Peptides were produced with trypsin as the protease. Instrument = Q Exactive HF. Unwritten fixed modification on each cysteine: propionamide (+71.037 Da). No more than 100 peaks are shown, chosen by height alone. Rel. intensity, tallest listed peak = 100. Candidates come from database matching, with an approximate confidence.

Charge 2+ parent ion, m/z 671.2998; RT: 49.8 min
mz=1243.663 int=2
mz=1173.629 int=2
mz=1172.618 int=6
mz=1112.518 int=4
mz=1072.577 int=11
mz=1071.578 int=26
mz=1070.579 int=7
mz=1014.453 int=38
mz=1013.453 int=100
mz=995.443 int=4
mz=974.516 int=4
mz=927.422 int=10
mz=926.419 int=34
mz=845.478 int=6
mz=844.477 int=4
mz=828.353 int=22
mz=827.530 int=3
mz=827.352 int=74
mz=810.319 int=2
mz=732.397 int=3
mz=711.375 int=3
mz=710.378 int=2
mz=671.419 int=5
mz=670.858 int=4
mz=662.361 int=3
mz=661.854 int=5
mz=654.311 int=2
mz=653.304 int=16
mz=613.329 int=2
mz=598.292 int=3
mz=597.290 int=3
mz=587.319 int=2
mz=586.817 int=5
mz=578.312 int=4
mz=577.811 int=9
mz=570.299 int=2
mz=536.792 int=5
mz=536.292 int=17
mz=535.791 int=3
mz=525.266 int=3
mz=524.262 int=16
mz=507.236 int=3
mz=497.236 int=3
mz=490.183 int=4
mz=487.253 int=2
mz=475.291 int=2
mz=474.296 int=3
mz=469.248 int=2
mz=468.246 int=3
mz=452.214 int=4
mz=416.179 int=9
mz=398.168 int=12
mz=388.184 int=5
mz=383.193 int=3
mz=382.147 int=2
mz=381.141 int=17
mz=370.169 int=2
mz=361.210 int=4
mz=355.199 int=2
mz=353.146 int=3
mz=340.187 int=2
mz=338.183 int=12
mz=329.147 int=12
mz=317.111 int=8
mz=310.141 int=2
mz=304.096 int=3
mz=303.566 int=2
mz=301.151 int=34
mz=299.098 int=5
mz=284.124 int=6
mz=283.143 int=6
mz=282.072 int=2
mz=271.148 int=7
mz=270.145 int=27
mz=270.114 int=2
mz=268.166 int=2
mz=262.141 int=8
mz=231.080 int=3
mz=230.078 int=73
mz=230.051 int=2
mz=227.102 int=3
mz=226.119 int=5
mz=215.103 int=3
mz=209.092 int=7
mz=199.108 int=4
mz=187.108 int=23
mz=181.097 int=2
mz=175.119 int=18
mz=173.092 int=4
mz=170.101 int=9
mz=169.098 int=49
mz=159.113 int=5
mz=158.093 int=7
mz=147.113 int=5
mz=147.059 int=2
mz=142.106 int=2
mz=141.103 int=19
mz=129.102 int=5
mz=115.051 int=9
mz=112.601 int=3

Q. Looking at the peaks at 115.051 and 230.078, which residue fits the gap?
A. That is a gap of 115.027, so it matches aspartate (D) (residue mass 115.027).

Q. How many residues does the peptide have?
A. The peptide is 11 residues long.

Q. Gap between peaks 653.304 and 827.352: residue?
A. Gap: 174.048 | Match: cysteine (C) with propionamide | Residue mass: 174.046

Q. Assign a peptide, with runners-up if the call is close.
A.
#1 GGDVSVCEWYR [firm]

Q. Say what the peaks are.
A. 175.119 y1+, 338.183 y2+, 524.262 y3+, 653.304 y4+, 827.352 y5+, 926.419 y6+, 1013.453 y7+, 507.236 y7++, 1112.518 y8+, 115.051 b2+, 230.078 b3+, 329.147 b4+, 416.179 b5+, 158.093 y1-NH3+, 810.319 y5-NH3+, 995.443 y7-H2O+, 398.168 b5-H2O+, 497.236 b6-H2O+, 301.151 a4+, 388.184 a5+, 159.113 internal-VS-CO, 169.098 internal-VS-H2O, 187.108 internal-VS, 215.103 internal-DV, 304.096 internal-CE, 170.101 internal-VS-H2O M+1, 231.080 b3+ M+1, 525.266 y3+ M+1, 654.311 y4+ M+1, 828.353 y5+ M+1, 927.422 y6+ M+1, 1014.453 y7+ M+1

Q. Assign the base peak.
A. m/z 1013.453 = y7+; the last 7 residues (SVCEWYR), charge 1+.

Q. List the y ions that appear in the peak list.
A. y1, y2, y3, y4, y5, y6, y7 and y8.